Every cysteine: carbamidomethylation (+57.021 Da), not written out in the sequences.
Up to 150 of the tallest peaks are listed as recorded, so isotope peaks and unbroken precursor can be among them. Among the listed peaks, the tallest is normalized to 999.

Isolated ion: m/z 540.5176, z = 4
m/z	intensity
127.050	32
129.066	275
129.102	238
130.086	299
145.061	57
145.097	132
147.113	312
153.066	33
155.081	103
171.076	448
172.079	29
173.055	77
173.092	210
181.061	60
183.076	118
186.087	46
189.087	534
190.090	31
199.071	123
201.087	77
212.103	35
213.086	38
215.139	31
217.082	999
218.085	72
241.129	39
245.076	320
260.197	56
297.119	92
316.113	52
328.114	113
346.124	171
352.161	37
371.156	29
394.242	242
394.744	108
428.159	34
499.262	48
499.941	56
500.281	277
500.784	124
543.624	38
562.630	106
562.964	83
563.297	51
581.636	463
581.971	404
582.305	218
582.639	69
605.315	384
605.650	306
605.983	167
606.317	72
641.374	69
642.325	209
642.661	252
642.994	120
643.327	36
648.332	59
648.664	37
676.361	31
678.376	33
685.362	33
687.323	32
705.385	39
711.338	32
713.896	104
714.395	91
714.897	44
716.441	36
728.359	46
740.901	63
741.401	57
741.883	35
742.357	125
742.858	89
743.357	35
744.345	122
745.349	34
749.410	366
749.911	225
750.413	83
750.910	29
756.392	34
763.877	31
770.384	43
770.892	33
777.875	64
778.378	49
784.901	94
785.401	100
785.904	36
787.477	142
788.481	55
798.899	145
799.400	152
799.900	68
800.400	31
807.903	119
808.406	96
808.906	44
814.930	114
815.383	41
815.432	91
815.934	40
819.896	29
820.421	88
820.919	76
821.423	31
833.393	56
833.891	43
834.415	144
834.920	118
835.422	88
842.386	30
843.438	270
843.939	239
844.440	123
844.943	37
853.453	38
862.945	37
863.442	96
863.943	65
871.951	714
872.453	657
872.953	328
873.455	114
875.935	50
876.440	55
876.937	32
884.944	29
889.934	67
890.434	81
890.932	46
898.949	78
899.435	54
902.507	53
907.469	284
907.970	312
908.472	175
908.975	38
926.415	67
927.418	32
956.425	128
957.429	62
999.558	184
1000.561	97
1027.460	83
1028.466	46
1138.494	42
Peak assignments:
147.11 y1 +K
260.20 y2 +L
716.44 y6
787.48 y7 +A
394.24 y7^2
902.51 y8 +D
999.56 y9 +P
500.28 y9^2
678.38 y12^2 +RAE
713.90 y13^2 +A
749.41 y14^2 +A
499.94 y14^3
814.93 y15^2 +M
543.62 y15^3
843.44 y16^2 +G
562.63 y16^3
871.95 y17^2 +G
581.64 y17^3
907.47 y18^2 +A
605.32 y18^3
648.33 y19^3 +E
217.08 b2 +TD
346.12 b3 +E
129.10 y1-H2O
130.09 y1-NH3
740.90 y14-NH3^2
862.95 y17-H2O^2
863.44 y17-NH3^2
898.95 y18-NH3^2
199.07 b2-H2O
328.11 b3-H2O
189.09 a2
129.07 int(AG)
145.10 int(TA-CO)
155.08 int(TA-H2O)
173.09 int(TA)
183.08 int(EA-H2O)
186.09 int(AGG)
201.09 int(EA)
213.09 int(PD)
245.08 int(DE)
316.11 int(DEA)
190.09 a2+i
218.09 b2+i
394.74 y7^2+i
500.78 y9^2+i
562.96 y16^3+i
563.30 y16^3+2i
581.97 y17^3+i
582.31 y17^3+2i
582.64 y17^3+3i
605.65 y18^3+i
605.98 y18^3+2i
606.32 y18^3+3i
648.66 y19^3+i
714.40 y13^2+i
714.90 y13^2+2i
741.40 y14-NH3^2+i
749.91 y14^2+i
750.41 y14^2+2i
750.91 y14^2+3i
788.48 y7+i
815.43 y15^2+i
815.93 y15^2+2i
843.94 y16^2+i
844.44 y16^2+2i
844.94 y16^2+3i
863.94 y17-NH3^2+i
872.45 y17^2+i
872.95 y17^2+2i
873.46 y17^2+3i
907.97 y18^2+i
908.47 y18^2+2i
908.98 y18^2+3i
1000.56 y9+i
First choice: TDEAGGMAARAEPDAQRTALK (secure)
Elemental formula: C87H147N29O33S; Theoretical neutral mass: 2158.0437 Da; Cleavages seen: 14 of 20; Protein's organism: Trichoplusia ni; Observed mass: 2158.041 Da

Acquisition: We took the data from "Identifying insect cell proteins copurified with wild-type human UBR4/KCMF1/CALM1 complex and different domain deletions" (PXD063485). The sample comes from Trichoplusia ni. Conditions of this sample: strain: High Five cells; material: purified recombinant human UBR4/KCMF1/CALM1 complex with copurified insect proteins; extract: HisTrap affinity and size-exclusion purification. For digestion, trypsin was used. Fragmentation: HCD; instrument: Orbitrap Exploris 480.